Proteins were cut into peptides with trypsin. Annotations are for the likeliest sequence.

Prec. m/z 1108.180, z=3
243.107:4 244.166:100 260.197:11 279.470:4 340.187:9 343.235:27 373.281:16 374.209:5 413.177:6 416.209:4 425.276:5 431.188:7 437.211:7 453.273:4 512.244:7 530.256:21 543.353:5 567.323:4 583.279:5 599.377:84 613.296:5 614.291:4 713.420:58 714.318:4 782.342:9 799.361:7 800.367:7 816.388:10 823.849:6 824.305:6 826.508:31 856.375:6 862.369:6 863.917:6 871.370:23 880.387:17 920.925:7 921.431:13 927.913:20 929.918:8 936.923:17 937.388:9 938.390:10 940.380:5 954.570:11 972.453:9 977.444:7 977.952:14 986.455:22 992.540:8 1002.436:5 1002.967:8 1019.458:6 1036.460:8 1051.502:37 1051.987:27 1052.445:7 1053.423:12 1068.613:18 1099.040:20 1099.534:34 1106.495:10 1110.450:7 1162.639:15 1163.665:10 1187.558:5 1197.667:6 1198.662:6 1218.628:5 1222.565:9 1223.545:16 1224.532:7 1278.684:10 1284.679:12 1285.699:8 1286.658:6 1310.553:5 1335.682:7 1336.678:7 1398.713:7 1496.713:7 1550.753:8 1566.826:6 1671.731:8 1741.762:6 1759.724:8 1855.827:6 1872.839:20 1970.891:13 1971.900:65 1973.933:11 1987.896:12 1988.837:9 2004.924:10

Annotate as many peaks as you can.
int(NAG) at 243.107, y2 at 260.197, int(PEL) at 340.187, y3 at 373.281, b4-H2O at 413.177, b4 at 431.188, int(PELI) at 453.273, b5-H2O at 512.244, b5 at 530.256, y5 at 599.377, b6-H2O at 613.296, y6 at 713.420, b8-NH3 at 799.361, b8 at 816.388, y7 at 826.508, b9-NH3 at 856.375, y16-H2O++ at 927.913, y16++ at 936.923, y8 at 954.570, b10-NH3 at 1019.458, b10 at 1036.460, y9 at 1068.613, b11-NH3 at 1106.495, y10 at 1197.667, y10 isotope at 1198.662, y11 at 1284.679, y12 at 1398.713, y13-NH3 at 1496.713, y16-NH3 at 1855.827, y16 at 1872.839, y17 at 1987.896

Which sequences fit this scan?
TNTNVTNAGYSLVDDEDDNSENQINPELIK - 0.99
Looks chimeric with: IPYDC[Carbamidomethyl]C[Carbamidomethyl]KDGISNTFSIVPK, 2+, precursor 1107.53. Ions: y2 at 244.166, y3 at 343.235, b3 at 374.209, y5 at 543.353, b7 at 937.388, y9 at 992.540, b17 at 1970.891